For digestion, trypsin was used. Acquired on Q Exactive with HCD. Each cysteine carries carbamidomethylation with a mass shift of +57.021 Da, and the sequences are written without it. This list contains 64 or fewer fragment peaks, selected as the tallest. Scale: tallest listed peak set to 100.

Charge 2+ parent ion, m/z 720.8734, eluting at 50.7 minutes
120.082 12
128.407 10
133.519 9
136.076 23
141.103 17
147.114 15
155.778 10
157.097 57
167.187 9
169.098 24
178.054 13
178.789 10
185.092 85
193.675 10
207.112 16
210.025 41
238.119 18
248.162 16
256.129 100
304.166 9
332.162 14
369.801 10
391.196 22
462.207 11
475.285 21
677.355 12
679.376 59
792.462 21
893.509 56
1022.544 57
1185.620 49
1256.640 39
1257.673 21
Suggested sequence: SPAYETLGFNLTK
P(correct): 99%
Modifications: none
Formula: C66H101N15O21
Monoisotopic mass: 1439.7296 Da
Error: +1.8 ppm
Share of listed intensity explained: 78%
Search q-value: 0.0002
Observed mass: 1439.732 Da
Residues the ladder does not order: G8-F9, N10-L11
Peak annotations: 120.082 = immonium F | 136.076 = immonium Y | 141.103 = internal PA-CO | 147.114 = y(1) | 157.097 = a(2) | 169.098 = internal PA | 185.092 = b(2) | 238.119 = b(3)-H2O | 248.162 = y(2) | 256.129 = b(3) | 332.162 = internal PAY | 475.285 = y(4) | 677.355 = y(12)^2 | 679.376 = y(6) | 792.462 = y(7) | 893.509 = y(8) | 1022.544 = y(9) | 1185.620 = y(10) | 1256.640 = y(11)